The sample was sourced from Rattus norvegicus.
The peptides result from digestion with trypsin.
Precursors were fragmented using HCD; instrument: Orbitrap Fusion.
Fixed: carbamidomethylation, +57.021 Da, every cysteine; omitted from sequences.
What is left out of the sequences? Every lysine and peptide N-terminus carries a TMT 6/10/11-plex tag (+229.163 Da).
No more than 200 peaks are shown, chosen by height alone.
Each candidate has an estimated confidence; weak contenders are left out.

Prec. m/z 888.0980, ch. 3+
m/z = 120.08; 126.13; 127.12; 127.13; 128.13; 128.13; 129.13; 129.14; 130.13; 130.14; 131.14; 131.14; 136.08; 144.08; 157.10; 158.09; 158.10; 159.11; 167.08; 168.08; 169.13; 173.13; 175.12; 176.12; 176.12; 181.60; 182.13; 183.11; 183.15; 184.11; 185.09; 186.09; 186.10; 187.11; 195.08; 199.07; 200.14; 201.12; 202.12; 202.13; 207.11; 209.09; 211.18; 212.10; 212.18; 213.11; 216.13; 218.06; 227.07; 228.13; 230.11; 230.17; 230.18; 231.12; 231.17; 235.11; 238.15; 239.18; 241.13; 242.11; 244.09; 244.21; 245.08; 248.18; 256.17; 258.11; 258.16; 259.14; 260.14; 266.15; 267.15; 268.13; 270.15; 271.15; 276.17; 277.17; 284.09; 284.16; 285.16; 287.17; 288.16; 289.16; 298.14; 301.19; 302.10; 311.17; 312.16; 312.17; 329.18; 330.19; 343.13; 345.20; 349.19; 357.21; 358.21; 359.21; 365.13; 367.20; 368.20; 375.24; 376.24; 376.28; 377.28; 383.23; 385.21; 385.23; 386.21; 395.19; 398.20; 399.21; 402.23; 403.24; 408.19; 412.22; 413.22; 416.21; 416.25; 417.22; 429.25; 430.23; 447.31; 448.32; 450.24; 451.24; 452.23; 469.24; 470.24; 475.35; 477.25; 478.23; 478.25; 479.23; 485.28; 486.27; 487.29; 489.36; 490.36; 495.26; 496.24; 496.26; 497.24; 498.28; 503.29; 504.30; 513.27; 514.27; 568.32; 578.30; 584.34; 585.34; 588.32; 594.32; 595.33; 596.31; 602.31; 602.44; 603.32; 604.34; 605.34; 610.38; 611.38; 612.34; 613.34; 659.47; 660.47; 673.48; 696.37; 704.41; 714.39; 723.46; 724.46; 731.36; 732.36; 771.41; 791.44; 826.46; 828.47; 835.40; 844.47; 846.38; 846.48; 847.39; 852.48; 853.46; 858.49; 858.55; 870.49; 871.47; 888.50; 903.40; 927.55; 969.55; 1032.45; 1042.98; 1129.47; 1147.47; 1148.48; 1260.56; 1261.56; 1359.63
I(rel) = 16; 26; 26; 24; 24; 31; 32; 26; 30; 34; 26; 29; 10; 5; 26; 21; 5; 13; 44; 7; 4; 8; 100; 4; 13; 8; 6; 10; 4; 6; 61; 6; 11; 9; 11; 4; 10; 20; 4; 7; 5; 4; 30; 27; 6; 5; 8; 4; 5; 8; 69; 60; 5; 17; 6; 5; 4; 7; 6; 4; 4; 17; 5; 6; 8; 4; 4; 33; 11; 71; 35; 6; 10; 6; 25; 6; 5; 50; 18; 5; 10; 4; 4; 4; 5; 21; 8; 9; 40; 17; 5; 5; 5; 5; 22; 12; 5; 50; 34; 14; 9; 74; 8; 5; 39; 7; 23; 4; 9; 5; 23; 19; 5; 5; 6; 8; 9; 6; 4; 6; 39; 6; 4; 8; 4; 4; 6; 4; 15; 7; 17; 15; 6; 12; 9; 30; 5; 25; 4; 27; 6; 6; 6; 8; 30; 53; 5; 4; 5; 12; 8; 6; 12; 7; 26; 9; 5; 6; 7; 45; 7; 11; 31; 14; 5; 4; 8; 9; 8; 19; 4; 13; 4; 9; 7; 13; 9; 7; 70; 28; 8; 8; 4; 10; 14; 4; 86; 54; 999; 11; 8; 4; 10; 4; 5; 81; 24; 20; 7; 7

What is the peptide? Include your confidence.
WADEDGEDLVDTCGFLYAK
Confidence in the match: 99%
Other possibilities: nothing close

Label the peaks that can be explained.
376.28 y1, 447.31 y2, 610.38 y3, 723.46 y4, 927.55 y6, 416.25 b1, 487.29 b2, 602.31 b3, 731.36 b4, 846.38 b5, 903.40 b6, 1032.45 b7, 1147.47 b8, 1260.56 b9, 1359.63 b10, 1129.47 b8-H2O, 120.08 immonium F, 136.08 immonium Y, 230.17 cleaved tag, 126.13 reporter, 127.12 reporter, 127.13 reporter, 128.13 reporter, 128.13 reporter, 129.13 reporter, 129.14 reporter, 130.13 reporter, 130.14 reporter, 131.14 reporter, 131.14 reporter, 231.17 cleaved tag iso1, 377.28 y1 iso1, 448.32 y2 iso1, 603.32 b3 iso1, 611.38 y3 iso1, 724.46 y4 iso1, 732.36 b4 iso1, 847.39 b5 iso1, 1148.48 b8 iso1, 1261.56 b9 iso1

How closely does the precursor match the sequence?
theoretical_mz=888.0964; error=+1.8 ppm.

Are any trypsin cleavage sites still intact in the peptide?
None were missed.

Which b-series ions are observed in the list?
b1, b2, b3, b4, b5, b6, b7, b8, b9 and b10.

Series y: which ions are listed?
y1, y2, y3, y4 and y6.